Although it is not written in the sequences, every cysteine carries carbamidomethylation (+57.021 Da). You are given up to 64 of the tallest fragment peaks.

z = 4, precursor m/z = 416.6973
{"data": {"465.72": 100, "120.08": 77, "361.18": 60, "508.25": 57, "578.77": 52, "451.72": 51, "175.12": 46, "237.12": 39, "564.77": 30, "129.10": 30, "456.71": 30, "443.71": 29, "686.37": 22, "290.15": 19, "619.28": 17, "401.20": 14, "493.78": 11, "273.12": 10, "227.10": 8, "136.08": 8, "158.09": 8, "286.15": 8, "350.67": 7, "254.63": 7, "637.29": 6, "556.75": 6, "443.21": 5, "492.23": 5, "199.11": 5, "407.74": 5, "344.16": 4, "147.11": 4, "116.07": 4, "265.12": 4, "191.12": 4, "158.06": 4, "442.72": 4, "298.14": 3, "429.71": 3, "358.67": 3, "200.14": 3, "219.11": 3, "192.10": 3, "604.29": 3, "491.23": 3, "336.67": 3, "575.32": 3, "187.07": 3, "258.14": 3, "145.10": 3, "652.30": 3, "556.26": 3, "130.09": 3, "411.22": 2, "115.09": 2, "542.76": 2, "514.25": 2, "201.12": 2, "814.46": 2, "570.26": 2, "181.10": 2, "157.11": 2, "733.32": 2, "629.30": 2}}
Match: REEREETPEFADR, near certain
Calculated mass: 1662.7598 Da | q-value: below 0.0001 | From protein: Small ribosomal subunit protein uS5 (rpsE, A1B044) | Protein positions: 11-23 | Observed mass: 1662.760 Da
Fragment matches: 120.08 F immonium, 157.11 y1-H2O+, 158.09 y1-NH3+, 175.12 y1+, 181.10 y3++, 187.07 internal AD, 191.12 internal FA-CO, 199.11 internal TP, 219.11 internal FA, 227.10 internal PE, 254.63 y4++, 273.12 y2-NH3+, 286.15 b2+, 290.15 y2+, 344.16 y3-NH3+, 350.67 b5++, 358.67 y6-H2O++, 361.18 y3+, 456.71 b7-H2O++, 465.72 b7++, 491.23 y4-NH3+, 508.25 y4+, 570.26 b9-NH3++, 578.77 b9++, 619.28 y5-H2O+, 637.29 y5+, 652.30 b10++

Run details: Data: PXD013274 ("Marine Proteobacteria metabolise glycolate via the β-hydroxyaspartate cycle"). Sample organism: Paracoccus denitrificans PD1222. Sample details: strain: PD1222; material: cells; time: mid-exponential phase; extract: SDS lysate, tryptic peptides (SP3). Proteins were digested with trypsin. Run on Q Exactive.